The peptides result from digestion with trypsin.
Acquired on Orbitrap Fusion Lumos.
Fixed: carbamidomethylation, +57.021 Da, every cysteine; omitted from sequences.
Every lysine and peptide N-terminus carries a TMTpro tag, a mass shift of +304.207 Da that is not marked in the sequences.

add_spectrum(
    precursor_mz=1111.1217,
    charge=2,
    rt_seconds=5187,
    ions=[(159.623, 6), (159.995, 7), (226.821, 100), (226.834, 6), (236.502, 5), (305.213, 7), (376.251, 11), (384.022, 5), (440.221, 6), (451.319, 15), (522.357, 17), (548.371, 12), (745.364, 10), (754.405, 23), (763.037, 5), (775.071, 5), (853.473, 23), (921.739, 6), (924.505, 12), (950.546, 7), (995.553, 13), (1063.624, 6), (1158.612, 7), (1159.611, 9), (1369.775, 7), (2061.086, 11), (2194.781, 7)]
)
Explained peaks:
853.47: b5
754.41: b4
522.36: y2
451.32: y1
995.55: b7
924.51: b6
376.25: b1
1159.61: b8 isotope
950.55: y6
1158.61: b8
305.21: intact tag
1063.62: y7
Possible peptides:
  ASYQVAAYLADEIAK (almost certain)
Error: +0.1 ppm
Matched intensity: 43%
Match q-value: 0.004
Observed mass: 2220.229 Da
Order taken from the database: S2-Q4, A10-I13